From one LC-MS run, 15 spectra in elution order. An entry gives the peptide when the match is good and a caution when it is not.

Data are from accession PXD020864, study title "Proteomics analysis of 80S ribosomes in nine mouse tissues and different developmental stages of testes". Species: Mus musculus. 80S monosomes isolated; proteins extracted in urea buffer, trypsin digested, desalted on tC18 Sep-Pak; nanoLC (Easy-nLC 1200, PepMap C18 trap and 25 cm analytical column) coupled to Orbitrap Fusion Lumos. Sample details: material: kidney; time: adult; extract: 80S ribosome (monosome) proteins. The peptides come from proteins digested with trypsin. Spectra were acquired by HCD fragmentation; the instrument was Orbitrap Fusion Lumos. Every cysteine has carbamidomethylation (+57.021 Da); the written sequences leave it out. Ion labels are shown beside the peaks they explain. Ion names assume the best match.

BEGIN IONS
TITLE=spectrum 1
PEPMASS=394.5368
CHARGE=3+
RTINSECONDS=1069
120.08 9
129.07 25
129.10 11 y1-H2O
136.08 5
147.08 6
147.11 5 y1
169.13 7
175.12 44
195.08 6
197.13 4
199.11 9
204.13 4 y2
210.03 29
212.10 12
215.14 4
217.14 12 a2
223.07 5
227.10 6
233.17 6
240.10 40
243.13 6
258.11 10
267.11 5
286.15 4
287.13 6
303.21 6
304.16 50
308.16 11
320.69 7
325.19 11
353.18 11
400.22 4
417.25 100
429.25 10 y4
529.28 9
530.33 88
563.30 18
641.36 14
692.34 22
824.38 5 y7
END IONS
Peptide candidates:
1. IMLEEHPQGK	good
Error: -2.1 ppm
Bond coverage: 4 of 9
Organism: Mus musculus

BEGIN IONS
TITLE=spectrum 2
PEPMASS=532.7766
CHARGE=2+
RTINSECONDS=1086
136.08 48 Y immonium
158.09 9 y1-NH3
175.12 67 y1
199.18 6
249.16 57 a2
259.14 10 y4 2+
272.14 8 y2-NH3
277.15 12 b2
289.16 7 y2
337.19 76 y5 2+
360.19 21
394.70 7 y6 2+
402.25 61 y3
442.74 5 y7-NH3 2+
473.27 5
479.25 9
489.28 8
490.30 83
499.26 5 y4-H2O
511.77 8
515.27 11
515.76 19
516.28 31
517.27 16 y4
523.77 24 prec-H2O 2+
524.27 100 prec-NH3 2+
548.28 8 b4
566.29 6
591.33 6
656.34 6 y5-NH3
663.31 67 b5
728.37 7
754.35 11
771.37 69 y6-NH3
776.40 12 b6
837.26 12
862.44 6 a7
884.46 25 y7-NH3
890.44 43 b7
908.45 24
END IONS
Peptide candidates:
1. YLDRDLNR	firm
Error: -2.3 ppm
Bond coverage: 6 of 7
Organism: Mus musculus

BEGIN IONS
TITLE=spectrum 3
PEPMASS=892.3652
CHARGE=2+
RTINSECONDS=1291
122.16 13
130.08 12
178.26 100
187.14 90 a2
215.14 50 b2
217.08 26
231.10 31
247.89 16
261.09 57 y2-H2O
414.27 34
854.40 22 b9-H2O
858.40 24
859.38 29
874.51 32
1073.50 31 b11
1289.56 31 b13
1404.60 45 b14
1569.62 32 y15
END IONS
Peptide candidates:
1. TLSTASHSSSNSEDTEM	good
Error: -3.1 ppm
Bond coverage: 4 of 16
Organism: Mus musculus

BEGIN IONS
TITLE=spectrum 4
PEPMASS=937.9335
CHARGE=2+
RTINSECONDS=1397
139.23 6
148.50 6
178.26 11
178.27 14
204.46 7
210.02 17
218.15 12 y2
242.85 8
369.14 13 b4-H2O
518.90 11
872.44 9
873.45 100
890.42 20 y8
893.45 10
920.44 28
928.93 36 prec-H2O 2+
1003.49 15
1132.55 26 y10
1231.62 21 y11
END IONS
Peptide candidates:
1. EGAEEQVEIKDNEGEAK	good
Error: -0.9 ppm
Bond coverage: 4 of 16
Organism: Mus musculus

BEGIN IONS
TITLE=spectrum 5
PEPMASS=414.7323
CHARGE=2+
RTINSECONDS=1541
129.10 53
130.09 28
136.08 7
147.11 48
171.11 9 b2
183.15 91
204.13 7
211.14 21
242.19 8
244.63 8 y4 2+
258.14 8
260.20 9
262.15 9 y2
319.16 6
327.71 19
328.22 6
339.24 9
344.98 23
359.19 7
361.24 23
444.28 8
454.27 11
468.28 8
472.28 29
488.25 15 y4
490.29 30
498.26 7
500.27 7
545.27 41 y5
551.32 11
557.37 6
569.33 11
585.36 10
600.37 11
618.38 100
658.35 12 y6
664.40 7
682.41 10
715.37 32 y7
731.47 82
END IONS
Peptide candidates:
1. LGLGPESR	good
Error: -0.1 ppm
Bond coverage: 5 of 7
Organism: Mus musculus

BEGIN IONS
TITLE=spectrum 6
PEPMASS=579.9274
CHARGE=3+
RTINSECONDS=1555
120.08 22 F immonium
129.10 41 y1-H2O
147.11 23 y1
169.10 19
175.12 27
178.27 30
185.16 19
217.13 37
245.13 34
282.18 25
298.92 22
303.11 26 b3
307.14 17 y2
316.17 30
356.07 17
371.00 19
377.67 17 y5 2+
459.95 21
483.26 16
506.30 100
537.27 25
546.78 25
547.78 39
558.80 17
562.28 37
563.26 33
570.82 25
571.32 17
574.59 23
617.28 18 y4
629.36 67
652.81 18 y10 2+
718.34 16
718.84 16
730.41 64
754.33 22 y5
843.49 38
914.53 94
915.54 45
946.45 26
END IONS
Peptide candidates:
1. NGMMHGDKIHFYCK	good
Error: +1.1 ppm
Bond coverage: 6 of 13

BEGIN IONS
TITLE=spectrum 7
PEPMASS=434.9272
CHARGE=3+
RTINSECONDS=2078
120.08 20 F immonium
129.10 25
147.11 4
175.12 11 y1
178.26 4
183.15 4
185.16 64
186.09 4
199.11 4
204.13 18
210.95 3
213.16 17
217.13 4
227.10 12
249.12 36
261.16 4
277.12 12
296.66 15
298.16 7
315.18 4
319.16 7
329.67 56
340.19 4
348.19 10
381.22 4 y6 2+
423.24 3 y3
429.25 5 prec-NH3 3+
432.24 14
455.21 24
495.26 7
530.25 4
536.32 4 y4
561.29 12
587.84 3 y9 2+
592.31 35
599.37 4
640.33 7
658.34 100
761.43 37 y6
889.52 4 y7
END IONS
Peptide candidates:
1. KVWKPQLFTR	good
Error: -0.8 ppm
Bond coverage: 6 of 9
Organism: Mus musculus

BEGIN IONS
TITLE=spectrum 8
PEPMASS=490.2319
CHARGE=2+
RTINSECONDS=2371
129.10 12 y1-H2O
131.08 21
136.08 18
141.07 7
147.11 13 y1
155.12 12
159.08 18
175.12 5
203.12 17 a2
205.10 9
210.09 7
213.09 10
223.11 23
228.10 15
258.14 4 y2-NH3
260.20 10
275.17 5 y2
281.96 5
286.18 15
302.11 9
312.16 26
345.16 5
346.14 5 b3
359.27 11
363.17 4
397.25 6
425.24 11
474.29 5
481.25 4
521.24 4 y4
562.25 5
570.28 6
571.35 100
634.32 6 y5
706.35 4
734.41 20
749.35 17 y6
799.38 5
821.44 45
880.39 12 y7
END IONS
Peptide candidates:
1. VMDLMDQK	firm
Error: -2.2 ppm
Bond coverage: 6 of 7
Organism: Mus musculus

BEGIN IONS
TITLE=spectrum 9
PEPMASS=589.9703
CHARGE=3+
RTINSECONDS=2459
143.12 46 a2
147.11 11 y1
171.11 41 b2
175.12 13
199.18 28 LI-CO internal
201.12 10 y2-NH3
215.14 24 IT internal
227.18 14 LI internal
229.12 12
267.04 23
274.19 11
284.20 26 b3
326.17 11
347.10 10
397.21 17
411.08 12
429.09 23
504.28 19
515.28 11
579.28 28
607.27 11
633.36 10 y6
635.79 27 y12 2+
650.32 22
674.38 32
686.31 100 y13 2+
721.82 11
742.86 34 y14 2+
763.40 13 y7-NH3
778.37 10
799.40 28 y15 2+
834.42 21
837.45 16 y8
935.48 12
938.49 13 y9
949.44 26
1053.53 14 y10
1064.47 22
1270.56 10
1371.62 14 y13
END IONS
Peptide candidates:
1. AVLITGCDTGFGKETAK	firm
Error: +1.0 ppm
Bond coverage: 9 of 16
Organism: Mus musculus
Likely co-fragmented peptide: LDDCGLTEVR, 2+, precursor 589.28. Ions: y1 175.12; b2 229.12; y2 274.19; y4 504.28; y6 674.38; y8 949.44; y9 1064.47

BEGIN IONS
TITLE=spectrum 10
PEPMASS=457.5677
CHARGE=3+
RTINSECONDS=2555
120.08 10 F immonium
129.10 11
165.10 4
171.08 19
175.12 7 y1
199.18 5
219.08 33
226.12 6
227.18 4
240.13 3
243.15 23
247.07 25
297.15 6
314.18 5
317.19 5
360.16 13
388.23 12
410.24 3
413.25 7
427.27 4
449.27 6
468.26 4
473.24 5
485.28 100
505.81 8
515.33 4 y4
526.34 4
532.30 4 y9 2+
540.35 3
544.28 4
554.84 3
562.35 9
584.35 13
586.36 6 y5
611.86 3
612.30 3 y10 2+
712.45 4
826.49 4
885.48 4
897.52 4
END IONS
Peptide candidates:
1. FCYADKALLNR	good
Error: +0.0 ppm
Bond coverage: 5 of 10
Organism: Mus musculus

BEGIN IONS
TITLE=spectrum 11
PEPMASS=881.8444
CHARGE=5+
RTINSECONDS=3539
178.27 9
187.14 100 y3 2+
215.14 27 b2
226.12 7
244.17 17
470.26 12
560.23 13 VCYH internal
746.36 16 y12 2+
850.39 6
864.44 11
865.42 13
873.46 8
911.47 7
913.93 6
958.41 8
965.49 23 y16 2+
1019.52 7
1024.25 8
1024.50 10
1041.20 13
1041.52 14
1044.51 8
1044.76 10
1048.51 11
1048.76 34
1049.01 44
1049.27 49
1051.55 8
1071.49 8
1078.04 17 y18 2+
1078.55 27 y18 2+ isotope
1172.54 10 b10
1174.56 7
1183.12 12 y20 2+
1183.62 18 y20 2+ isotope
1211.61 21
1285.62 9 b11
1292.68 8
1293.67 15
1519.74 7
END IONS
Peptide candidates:
1. TIVCYHPSVDIPYEHTKPIPQPDLLHNNEETHEQILK	tentative

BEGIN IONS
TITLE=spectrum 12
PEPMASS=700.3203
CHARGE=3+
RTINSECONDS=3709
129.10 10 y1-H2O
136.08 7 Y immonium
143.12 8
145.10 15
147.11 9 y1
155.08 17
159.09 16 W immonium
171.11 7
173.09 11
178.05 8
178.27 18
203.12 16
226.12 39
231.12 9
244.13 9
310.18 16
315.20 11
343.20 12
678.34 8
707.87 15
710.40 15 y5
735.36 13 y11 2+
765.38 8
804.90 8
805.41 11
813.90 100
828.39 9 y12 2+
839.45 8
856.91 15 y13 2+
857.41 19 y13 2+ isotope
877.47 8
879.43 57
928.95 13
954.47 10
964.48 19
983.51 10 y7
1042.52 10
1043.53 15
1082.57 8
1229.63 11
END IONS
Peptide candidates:
1. EGAEGWDYAHCLPYFRK	good
Error: +1.1 ppm
Bond coverage: 6 of 16
Organism: Mus musculus

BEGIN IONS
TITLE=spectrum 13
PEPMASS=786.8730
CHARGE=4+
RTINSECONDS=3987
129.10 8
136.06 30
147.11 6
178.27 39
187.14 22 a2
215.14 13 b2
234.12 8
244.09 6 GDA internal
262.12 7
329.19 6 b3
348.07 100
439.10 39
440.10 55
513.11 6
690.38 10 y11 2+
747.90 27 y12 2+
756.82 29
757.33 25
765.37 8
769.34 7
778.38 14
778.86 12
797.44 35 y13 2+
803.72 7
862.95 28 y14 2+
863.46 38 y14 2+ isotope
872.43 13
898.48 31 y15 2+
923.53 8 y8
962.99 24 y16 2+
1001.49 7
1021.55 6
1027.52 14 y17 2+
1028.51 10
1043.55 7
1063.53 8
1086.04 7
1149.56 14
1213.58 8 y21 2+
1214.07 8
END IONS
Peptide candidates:
1. TLNFNEEGDAEEAMVDNWRPAQPLKNR	good
Error: -3.2 ppm
Bond coverage: 11 of 26
Organism: Mus musculus

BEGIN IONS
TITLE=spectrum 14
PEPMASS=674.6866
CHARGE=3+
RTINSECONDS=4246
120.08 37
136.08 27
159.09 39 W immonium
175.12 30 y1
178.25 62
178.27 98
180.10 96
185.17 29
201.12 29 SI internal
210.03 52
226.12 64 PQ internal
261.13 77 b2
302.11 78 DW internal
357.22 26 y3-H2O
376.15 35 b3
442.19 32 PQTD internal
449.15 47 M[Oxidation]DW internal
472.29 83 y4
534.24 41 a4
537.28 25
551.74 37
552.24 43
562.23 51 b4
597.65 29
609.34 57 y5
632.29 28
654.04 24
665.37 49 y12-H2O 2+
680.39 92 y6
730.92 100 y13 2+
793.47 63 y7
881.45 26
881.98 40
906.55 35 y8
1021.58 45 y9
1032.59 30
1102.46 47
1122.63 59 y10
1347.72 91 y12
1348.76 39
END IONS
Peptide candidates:
1. IM[Oxidation]DWLPQTDLLAHPSIR	firm
Error: -1.2 ppm
Bond coverage: 12 of 16
Organism: Mus musculus

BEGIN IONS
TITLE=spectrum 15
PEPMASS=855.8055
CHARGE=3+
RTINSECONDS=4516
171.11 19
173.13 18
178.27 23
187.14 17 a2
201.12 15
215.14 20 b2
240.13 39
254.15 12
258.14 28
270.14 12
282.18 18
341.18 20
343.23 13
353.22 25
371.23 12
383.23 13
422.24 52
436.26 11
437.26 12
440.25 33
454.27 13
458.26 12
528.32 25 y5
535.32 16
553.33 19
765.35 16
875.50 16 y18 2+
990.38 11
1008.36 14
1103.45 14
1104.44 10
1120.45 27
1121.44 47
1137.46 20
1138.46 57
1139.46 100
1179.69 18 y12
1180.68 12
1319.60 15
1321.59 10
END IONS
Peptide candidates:
1. TLITNDGTPLGVGFPVGIAVDPARGK	tentative